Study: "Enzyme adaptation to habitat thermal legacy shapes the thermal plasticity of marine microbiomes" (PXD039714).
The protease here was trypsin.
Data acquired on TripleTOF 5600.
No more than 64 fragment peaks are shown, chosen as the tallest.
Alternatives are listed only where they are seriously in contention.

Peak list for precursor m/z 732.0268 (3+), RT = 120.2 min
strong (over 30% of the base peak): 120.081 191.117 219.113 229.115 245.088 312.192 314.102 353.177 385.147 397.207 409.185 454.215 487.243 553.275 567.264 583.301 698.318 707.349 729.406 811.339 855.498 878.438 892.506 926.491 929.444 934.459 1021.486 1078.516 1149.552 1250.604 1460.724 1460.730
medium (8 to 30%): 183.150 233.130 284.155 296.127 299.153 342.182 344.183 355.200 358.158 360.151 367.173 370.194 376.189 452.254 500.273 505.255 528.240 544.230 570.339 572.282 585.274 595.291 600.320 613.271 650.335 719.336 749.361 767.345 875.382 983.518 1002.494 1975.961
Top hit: AFLDESAPLTAGSHVDSVSYK (probable)
Elemental formula: C97H148N24O34
Monoisotopic mass: 2193.0590 Da
Precursor error: -0.2 ppm
Share of listed intensity explained: 34%
Bond coverage: 9 of 20
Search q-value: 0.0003
Observed mass: 2193.059 Da
Residues whose order the peaks leave open: A1-F2, L3-A7, P8-L9, H14-D16, S17-V18, S19-K21
Identified fragments: 1250.604 y12, 1149.552 y11, 120.081 imm. F, 191.117 a2, 1460.730 y14, 219.113 b2, 1078.516 y10, 934.459 y8, 397.207 y3, 1021.486 y9, 312.192 int PLT, 583.301 y5, 358.158 int LDE, 1975.961 y19